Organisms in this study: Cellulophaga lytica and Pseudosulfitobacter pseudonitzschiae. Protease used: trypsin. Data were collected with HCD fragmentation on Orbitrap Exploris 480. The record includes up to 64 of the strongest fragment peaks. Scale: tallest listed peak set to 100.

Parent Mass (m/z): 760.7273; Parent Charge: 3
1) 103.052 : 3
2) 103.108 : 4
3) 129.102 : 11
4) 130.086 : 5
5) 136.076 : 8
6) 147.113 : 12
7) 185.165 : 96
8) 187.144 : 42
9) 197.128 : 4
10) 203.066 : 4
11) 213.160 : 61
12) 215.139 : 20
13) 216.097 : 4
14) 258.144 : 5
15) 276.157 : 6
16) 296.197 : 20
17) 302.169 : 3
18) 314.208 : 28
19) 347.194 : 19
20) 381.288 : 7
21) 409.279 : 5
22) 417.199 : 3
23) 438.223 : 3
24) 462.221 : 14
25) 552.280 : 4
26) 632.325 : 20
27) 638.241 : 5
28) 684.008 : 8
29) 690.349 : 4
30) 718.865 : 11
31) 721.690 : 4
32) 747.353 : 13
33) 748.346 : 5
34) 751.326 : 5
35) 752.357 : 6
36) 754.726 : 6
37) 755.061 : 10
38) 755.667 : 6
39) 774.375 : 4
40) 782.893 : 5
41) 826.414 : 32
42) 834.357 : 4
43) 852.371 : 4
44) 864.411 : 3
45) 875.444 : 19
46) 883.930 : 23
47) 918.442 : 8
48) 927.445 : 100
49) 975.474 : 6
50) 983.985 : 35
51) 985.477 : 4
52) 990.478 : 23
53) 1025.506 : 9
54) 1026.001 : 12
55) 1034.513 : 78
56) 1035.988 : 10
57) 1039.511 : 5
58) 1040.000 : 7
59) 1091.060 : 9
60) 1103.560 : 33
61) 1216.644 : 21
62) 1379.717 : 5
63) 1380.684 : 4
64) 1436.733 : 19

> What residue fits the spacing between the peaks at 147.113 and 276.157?
The gap equals 129.044 and corresponds to glutamate (E), which has a residue mass of 129.043.

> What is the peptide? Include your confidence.
VLTLSDSQGYILDKDGIDAEK
Probability correct: 0.99

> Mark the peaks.
y1 = 147.113 | y2 = 276.157 | y3 = 347.194 | y4 = 462.221 | y6 = 632.325 | y7 = 747.353 | y8 = 875.444 | y8^2 = 438.223 | y9 = 990.478 | y10 = 1103.560 | y10^2 = 552.280 | y11 = 1216.644 | y12 = 1379.717 | y12^2 = 690.349 | y13 = 1436.733 | y13^2 = 718.865 | y14^2 = 782.893 | y15^2 = 826.414 | y16^2 = 883.930 | y17^2 = 927.445 | y18^2 = 983.985 | y19^2 = 1034.513 | y20^2 = 1091.060 | b2 = 213.160 | b3 = 314.208 | y1-18 = 129.102 | y1-17 = 130.086 | y2-18 = 258.144 | y14-17^2 = 774.375 | y17-18^2 = 918.442 | y18-17^2 = 975.474 | y19-18^2 = 1025.506 | y19-17^2 = 1026.001 | b3-18 = 296.197 | b4-18 = 409.279 | a2 = 185.165 | p-18^3 = 754.726 | p-17^3 = 755.061 | internal-LT-28 = 187.144 | internal-LT-18 = 197.128 | internal-SD = 203.066 | internal-LT = 215.139 | internal-SQ = 216.097 | internal-TLS = 302.169 | internal-TLSD = 417.199 | immonium Y = 136.076

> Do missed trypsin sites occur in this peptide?
After K14; 1 in total.

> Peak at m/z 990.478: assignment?
The peak at m/z 990.478 is the ion y9, which here means the last 9 residues (DKDGIDAEK), charge 1+.